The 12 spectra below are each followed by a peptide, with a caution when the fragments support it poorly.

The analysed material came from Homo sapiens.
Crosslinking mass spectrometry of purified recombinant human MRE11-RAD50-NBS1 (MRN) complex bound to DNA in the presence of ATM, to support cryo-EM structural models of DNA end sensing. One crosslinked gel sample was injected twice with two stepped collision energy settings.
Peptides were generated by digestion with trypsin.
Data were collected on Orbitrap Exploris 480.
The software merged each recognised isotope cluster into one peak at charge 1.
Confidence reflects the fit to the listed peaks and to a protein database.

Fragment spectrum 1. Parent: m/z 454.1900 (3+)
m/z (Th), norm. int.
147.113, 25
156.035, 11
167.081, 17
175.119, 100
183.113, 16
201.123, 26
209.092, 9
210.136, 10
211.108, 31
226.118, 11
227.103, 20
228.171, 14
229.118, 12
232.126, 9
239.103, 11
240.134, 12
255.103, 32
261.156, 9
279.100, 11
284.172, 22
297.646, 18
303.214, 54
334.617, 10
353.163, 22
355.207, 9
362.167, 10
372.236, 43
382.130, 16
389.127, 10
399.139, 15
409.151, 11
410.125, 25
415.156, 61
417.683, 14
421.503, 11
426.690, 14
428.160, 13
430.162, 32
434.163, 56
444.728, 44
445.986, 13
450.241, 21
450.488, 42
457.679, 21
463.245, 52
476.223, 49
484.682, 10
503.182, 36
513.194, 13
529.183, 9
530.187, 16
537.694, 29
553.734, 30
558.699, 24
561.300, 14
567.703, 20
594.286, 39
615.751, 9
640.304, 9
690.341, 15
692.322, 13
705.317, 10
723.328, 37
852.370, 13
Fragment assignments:
175.119  y1
228.171  b2
232.126  y3++
255.103  b4++
297.646  y4++
303.214  y2
353.163  y5-H2O++
362.167  y5++
382.130  a3
410.125  b3
417.683  y6-H2O++
426.690  y6++
463.245  y3
476.223  y7++
594.286  y4
705.317  y5-H2O
723.328  y5
852.370  y6
Top candidate: VKEVEEMC(cam)KR and an iron(III) ion in place of three protons (+52.911 Da), position not fixed by the fragments - 0.90
Organism: Homo sapiens

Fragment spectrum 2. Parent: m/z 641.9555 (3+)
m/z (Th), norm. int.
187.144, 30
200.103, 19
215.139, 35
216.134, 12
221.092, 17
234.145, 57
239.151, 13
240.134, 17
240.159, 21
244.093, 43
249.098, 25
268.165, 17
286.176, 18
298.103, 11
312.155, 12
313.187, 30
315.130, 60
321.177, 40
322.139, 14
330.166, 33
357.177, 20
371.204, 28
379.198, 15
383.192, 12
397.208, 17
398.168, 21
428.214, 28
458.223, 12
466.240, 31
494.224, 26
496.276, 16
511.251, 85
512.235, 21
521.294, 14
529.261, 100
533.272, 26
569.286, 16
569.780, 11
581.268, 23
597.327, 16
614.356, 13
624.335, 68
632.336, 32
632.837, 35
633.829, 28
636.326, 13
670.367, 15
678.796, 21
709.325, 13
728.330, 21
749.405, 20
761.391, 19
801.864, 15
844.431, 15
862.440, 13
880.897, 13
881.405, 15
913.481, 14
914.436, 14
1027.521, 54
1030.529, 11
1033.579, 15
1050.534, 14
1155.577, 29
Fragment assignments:
221.092  b2
322.139  b3
466.240  y4
581.268  y5
678.796  y11++
709.325  y6
728.330  y12++
801.864  y13++
880.897  y15++
881.405  y15++ iso1
Top candidate: YGTFVNEEKM(ox)QN(deam)GFSR - 0.90
Error: -1.1 ppm
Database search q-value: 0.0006
Organism: Homo sapiens

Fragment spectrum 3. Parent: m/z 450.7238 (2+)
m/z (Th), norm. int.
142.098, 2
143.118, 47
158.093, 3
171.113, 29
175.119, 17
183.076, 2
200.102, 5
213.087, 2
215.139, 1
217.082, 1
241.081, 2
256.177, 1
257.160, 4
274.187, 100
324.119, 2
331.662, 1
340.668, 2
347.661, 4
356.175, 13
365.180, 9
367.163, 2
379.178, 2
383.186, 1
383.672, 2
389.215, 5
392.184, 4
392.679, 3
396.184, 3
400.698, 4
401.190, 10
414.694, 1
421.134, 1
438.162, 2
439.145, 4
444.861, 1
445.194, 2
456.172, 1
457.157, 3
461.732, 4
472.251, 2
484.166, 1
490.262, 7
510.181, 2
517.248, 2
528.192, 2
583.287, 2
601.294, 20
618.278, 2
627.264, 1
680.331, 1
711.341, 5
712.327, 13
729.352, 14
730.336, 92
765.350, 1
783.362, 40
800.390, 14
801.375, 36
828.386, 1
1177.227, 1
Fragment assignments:
143.118  a2
158.093  y1-NH3
171.113  b2
175.119  y1
183.076  internal AQ(-nh3)
213.087  internal Q(-nh3)E-CO
217.082  internal TD
241.081  internal Q(-nh3)E
256.177  y2-H2O
257.160  y2-NH3
274.187  y2
389.215  y3
392.184  y7-H2O++
392.679  y7-NH3++
401.190  y7++
445.194  internal ETDV
457.157  internal Q(-nh3)ETD
472.251  y4-H2O
490.262  y4
601.294  y5-H2O
627.264  b6
712.327  y6-H2O
730.336  y6
783.362  y7-H2O
801.375  y7
Top candidate: VAQ(-nh3)ETDVR - 0.70; alternatively other - 0.30

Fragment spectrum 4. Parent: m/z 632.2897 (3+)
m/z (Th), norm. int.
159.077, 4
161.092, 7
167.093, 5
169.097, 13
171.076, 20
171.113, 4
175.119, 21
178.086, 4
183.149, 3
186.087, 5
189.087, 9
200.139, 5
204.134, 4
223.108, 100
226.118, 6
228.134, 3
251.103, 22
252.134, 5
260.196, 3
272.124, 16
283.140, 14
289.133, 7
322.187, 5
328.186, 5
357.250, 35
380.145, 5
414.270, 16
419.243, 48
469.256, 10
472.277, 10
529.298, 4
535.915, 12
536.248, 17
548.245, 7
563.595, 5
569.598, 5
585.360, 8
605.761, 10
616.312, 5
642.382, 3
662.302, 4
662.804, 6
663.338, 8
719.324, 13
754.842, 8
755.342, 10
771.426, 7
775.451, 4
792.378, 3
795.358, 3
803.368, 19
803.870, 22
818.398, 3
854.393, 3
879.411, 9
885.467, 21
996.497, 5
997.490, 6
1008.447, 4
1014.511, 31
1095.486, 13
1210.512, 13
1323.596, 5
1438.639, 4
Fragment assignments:
161.092  a2
171.076  b2-H2O
175.119  y1
189.087  b2
272.124  b3-H2O
283.140  internal PAN
322.187  y2
469.256  y3
535.915  y13+++
536.248  y13+++ iso1
548.245  y8++
569.598  y14+++
605.761  y9++
662.302  y10++
662.804  y10++ iso1
663.338  y4
719.324  y11++
754.842  y12++
755.342  y12++ iso1
792.378  y5
803.368  y13++
803.870  y13++ iso1
879.411  y6
1008.447  y7
1095.486  y8
1210.512  y9
1323.596  y10
Top candidate: STTPANLDSESEH(cam)FFR - 0.90
Error: -1.1 ppm
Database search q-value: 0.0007
Organism: Homo sapiens

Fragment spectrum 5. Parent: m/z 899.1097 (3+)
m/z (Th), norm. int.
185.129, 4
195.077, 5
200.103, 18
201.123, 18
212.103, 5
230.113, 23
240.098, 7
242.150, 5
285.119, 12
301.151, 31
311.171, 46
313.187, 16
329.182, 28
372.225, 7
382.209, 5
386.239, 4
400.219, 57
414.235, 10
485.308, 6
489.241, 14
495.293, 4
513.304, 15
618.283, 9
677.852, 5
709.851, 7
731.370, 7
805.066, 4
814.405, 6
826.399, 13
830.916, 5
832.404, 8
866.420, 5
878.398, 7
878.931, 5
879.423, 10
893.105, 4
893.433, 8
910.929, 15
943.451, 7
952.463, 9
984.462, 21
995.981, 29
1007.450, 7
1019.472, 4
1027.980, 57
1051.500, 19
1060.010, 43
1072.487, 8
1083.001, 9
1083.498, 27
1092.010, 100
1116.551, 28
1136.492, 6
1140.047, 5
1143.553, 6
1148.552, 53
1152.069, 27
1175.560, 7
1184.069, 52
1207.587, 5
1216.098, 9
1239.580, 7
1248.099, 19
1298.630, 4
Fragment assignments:
185.129  internal AI
200.103  internal QA
201.123  b2
212.103  internal TQ-H2O
230.113  internal TQ
242.150  internal IQ
301.151  internal TQA
311.171  b3-H2O
313.187  internal QAI
329.182  b3
372.225  a4
382.209  b4-H2O
400.219  b4
414.235  internal TQAI
485.308  a5
489.241  y4
495.293  b5-H2O
513.304  b5
618.283  y5
709.851  y11++
731.370  y6
830.916  y13++
832.404  y20+++
893.105  p-H2O+++
893.433  p-NH3+++
910.929  y14++
984.462  y15++
1019.472  y16-NH3++
1027.980  y16++
1083.001  y17-H2O++
1083.498  y17-NH3++
1092.010  y17++
1140.047  y18-NH3++
1148.552  y18++
1175.560  y19-NH3++
1184.069  y19++
1239.580  y20-NH3++
1248.099  y20++
1298.630  y21++
Top candidate: VTQAIQSFC(cam)LEK(cam)IEEMLENAER - 0.30; alternatively VTQAIQSFC(cam)LEKIEEM(cam)LENAER - 0.30; alternatively VTQAIQSFC(cam)LEKIEE(cam)MLENAER - 0.05; alternatively VTQAIQSFC(cam)LEKIE(cam)EMLENAER - 0.05; alternatively other - 0.30

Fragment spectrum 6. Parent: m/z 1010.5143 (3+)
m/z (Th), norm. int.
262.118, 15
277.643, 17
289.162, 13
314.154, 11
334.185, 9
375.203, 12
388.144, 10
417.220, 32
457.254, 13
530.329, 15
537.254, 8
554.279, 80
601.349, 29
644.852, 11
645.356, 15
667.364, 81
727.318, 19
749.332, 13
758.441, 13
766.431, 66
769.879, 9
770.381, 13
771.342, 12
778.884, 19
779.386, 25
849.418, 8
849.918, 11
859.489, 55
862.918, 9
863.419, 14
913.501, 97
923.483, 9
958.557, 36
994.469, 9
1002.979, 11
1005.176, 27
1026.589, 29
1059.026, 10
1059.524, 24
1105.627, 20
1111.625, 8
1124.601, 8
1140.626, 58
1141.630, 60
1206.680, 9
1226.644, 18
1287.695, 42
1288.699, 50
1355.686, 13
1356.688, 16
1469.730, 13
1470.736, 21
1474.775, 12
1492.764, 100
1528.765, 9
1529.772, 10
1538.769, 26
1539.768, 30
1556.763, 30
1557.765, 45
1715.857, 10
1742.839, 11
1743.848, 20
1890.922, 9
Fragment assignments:
262.118  internal FN
277.643  y4++
289.162  y2
334.185  y5++
375.203  y6-NH3++
417.220  y3
457.254  y7++
537.254  y4-NH3
554.279  y4
667.364  y5
766.431  y6
769.879  b13-H2O++
770.381  b13-NH3++
778.884  b13++
779.386  b13++ iso1
862.918  b14-H2O++
863.419  b14-NH3++
913.501  y7
1026.589  y8
1059.026  b17++
1059.524  b17++ iso1
1111.625  b9
1140.626  y9
1141.630  y9 iso1
1287.695  y10
1288.699  y10 iso1
1355.686  b11
1356.688  b11 iso1
1469.730  b12
1470.736  b12 iso1
1538.769  b13-H2O
1539.768  b13-H2O iso1
1556.763  b13
1557.765  b13 iso1
1742.839  b14
1743.848  b14 iso1
Top candidate: KVTMLRPK(fo)EDENSWFNLFVIHQNR - 0.80; alternatively other - 0.20

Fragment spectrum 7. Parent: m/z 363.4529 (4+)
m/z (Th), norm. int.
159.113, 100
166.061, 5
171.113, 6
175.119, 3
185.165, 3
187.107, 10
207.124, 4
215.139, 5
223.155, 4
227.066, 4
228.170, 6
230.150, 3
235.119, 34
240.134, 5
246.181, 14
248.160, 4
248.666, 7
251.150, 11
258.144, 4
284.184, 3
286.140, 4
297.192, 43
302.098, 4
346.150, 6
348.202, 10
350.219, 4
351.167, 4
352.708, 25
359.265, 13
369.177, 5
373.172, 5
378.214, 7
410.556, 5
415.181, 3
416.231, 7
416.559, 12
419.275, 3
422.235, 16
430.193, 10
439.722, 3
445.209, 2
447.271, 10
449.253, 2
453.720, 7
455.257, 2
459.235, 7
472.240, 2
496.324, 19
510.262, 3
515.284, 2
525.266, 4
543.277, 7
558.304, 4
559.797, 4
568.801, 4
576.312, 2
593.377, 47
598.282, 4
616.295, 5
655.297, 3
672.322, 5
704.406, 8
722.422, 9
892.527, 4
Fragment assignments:
159.113  a2
171.113  internal GL
187.107  b2
207.124  internal PH-CO
223.155  internal HL-CO
228.170  y2-H2O
230.150  internal KE-CO
235.119  internal PH
240.134  internal KE-H2O
246.181  y2
248.666  y4++
251.150  internal HL
258.144  internal KE
286.140  internal N(deam)GL
297.192  y5++
302.098  internal EN(deam)G
348.202  internal PHL
350.219  internal HLV
352.708  y6-H2O++
359.265  y3
373.172  internal KEN(deam)
415.181  internal EN(deam)GL
422.235  y11+++
430.193  internal KEN(deam)G
447.271  internal PHLV
455.257  y12+++
472.240  internal VKEN(deam)
496.324  y4
559.797  y10-H2O++
568.801  y10++
593.377  y5
598.282  b6-H2O
616.295  b6
704.406  y6-H2O
722.422  y6
892.527  y8
Top candidate: SVKEN(deam)GLEPHLVK - 0.95
Error: -0.2 ppm
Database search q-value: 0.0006
Organism: Homo sapiens

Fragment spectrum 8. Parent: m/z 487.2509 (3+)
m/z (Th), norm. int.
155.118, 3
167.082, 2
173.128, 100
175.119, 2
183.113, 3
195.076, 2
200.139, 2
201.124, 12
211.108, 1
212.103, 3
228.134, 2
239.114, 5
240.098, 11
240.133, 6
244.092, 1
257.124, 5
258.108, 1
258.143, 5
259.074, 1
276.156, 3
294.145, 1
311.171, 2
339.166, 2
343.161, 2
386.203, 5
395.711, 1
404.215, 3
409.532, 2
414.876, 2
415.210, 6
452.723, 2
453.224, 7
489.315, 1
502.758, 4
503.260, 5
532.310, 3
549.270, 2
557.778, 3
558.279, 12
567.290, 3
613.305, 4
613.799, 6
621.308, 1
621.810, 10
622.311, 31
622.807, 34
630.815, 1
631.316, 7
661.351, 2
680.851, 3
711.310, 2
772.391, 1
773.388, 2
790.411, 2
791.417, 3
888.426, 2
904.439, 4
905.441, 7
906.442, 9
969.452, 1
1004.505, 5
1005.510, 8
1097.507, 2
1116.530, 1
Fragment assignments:
173.128  a2
183.113  b2-H2O
200.139  internal VQ-CO
201.124  b2
228.134  internal VQ
240.098  internal QE-H2O
244.092  internal N(deam)Q
257.124  internal QQ
258.108  internal QE
258.143  y2-H2O
276.156  y2
311.171  b3-H2O
343.161  internal QVN(deam)
386.203  y3-H2O
404.215  y3
452.723  y7++
532.310  y4
557.778  y9-NH3++
621.308  y10-H2O++
661.351  y5
772.391  y6-NH3
904.439  y7
Top candidate: TVQQVN(deam)QEKQEK - 0.70; alternatively TVQQVNQ(deam)EKQEK - 0.30
Organism: Homo sapiens

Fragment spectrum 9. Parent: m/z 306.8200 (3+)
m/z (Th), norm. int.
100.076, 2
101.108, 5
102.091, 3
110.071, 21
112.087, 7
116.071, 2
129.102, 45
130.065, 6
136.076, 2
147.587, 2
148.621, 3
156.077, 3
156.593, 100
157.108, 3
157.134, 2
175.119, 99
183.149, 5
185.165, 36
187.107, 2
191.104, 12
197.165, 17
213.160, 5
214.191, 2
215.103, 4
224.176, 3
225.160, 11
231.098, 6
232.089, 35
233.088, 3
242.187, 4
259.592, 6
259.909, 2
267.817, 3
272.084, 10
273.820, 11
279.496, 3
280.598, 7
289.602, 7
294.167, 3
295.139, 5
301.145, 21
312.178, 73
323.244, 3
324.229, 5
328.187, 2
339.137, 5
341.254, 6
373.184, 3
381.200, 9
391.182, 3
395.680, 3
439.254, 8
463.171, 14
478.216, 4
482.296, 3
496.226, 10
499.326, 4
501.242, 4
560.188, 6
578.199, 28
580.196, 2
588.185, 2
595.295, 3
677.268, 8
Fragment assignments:
101.108  a1
110.071  Imm-H
112.087  Imm-R-NH3
156.593  y2++
157.108  y1-H2O
175.119  y1
185.165  internal LV-CO
187.107  internal VD-CO
213.160  internal LV
214.191  a2
215.103  internal VD
224.176  b2-H2O
225.160  b2-NH3
232.089  y3++
242.187  b2
280.598  y4-H2O++
289.602  y4++
294.167  y2-H2O
295.139  b5-H2O++
301.145  p-NH3+++
312.178  y2
323.244  b3-H2O
324.229  b3-NH3
328.187  internal LVD
339.137  y5++
341.254  b3
395.680  y6++
439.254  b4-NH3
463.171  y3
560.188  y4-H2O
578.199  y4
677.268  y5
Top candidate: KLVDC(triox)HR - 0.90
Error: -0.8 ppm
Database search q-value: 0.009
Organism: Homo sapiens

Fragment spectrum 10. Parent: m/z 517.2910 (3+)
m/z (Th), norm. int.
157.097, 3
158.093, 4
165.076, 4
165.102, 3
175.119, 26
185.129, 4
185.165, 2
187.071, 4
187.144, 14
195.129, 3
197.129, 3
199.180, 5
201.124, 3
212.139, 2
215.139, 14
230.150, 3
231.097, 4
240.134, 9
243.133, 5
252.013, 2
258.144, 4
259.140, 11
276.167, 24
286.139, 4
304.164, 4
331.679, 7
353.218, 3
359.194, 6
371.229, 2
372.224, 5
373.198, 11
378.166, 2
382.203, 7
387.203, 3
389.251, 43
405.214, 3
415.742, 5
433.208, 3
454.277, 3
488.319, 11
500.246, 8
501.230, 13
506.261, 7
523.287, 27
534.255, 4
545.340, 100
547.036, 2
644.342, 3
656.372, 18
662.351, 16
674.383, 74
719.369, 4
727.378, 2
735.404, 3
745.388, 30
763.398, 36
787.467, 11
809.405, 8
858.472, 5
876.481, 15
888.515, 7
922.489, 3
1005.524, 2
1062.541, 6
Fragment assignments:
157.097  internal GV
158.093  y1-NH3
175.119  y1
187.071  internal EG
187.144  internal TL-CO
195.129  y3++
197.129  internal TL-H2O
212.139  b2-H2O
215.139  internal TL
230.150  b2
231.097  internal TE
240.134  internal K(fo)T-H2O
243.133  internal LE
258.144  internal K(fo)T
259.140  y2-NH3
276.167  y2
286.139  internal EGV
304.164  internal FK(fo)
331.679  b5++
353.218  internal K(fo)TL-H2O
359.194  b3
371.229  internal K(fo)TL
372.224  y3-NH3
373.198  b6-H2O++
378.166  internal TEF
382.203  b6++
387.203  internal FK(fo)T-H2O
389.251  y3
405.214  internal FK(fo)T
433.208  internal EFK(fo)
488.319  y4
506.261  b4
534.255  internal TEFK(fo)
545.340  y5
644.342  b5-H2O
656.372  y6-H2O
662.351  b5
674.383  y6
735.404  a6
745.388  b6-H2O
763.398  b6
787.467  y7
858.472  b7-H2O
876.481  b7
888.515  y8
1005.524  b8
1062.541  b9
Top candidate: KTEFK(fo)TLEGVITR - 0.90
Error: +0.0 ppm
Organism: Homo sapiens

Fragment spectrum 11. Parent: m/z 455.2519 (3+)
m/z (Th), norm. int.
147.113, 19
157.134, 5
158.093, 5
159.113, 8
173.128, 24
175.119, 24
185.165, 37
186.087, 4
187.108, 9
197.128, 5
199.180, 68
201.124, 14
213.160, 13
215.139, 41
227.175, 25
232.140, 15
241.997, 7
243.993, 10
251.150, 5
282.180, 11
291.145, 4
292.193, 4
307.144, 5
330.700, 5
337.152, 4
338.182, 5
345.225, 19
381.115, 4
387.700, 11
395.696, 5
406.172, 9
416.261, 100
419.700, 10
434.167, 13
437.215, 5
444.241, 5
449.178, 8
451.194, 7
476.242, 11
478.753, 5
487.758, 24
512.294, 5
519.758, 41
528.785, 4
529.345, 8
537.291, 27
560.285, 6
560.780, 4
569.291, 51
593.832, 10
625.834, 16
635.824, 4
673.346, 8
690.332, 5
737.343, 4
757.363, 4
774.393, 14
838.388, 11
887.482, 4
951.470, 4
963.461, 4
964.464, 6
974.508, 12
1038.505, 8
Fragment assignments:
147.113  y1
199.180  a2
227.175  b2
307.144  y2
419.700  y6++
476.242  y7++
519.758  y8++
560.285  y9-H2O++
560.780  y9-NH3++
569.291  y9++
625.834  y10++
737.343  y5
838.388  y6
951.470  y7
1038.505  y8
Top candidate: ILVSLTM(cam)KNC(cam)K - 0.50; alternatively ILVSLTMK(cam)NC(cam)K - 0.20; alternatively other - 0.30

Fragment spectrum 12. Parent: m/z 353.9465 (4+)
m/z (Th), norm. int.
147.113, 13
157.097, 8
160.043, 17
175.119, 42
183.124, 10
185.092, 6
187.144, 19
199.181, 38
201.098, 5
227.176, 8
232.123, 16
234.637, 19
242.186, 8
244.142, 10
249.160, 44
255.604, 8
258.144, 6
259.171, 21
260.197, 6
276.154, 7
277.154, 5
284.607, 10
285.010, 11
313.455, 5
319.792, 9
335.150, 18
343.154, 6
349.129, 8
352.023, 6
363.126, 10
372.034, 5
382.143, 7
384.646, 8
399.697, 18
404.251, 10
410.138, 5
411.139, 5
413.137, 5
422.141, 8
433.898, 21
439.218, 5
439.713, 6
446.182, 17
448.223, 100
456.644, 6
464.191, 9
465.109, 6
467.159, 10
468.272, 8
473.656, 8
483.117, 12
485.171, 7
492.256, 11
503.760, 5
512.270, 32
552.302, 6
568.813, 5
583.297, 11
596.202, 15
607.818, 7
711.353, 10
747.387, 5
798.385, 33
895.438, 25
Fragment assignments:
157.097  internal PS-CO
175.119  y1
185.092  internal PS
234.637  y3++
242.186  internal LK
249.160  a2
277.154  b2
399.697  y6++
433.898  y10+++
439.218  y7-H2O++
439.713  y7-NH3++
448.223  y7++
468.272  y3
503.760  y8-NH3++
512.270  y8++
568.813  y9++
583.297  y4
711.353  y5
798.385  y6
895.438  y7
Top candidate: LYLKPSQDVH(cam)R - 0.75; alternatively other - 0.25